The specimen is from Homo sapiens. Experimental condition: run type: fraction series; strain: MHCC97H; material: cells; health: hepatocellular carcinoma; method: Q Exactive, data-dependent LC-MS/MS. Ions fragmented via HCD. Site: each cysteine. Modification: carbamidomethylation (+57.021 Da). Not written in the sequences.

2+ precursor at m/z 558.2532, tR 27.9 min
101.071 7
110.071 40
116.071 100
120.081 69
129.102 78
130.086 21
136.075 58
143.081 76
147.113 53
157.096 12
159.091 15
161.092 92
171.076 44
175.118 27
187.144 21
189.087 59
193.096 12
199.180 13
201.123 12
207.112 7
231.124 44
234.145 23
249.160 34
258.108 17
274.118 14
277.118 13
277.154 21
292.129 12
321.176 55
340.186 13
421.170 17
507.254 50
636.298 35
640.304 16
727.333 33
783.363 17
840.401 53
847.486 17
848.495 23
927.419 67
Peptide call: STSGFEWSSK [99%]
PTMs: none; Precursor error: -1.1 ppm; Matched intensity: 54%; Cleavages seen: 7 of 9; Source protein: Protein AHNAK2 (AHNAK2, Q8IVF2); Residues: 4634-4643; Organism: Homo sapiens; Neutral mass: 1114.492 Da
Interpreted peaks:
101.071 7 ?
110.071 40 ?
116.071 100 ?
120.081 69 imm(F)
129.102 78 y1-18
130.086 21 y1-17
136.075 58 ?
143.081 76 ?
147.113 53 y1
157.096 12 ?
159.091 15 imm(W)
161.092 92 a2
171.076 44 b2-18
175.118 27 ?
187.144 21 ?
189.087 59 b2
193.096 12 ?
199.180 13 ?
201.123 12 ?
207.112 7 ?
231.124 44 ?
234.145 23 y2
249.160 34 ?
258.108 17 b3-18
274.118 14 int WS
277.118 13 int FE
277.154 21 ?
292.129 12 int SGF
321.176 55 y3
340.186 13 ?
421.170 17 int SGFE
507.254 50 y4
636.298 35 y5
640.304 16 ?
727.333 33 ?
783.363 17 y6
840.401 53 ?
847.486 17 ?
848.495 23 ?
927.419 67 y8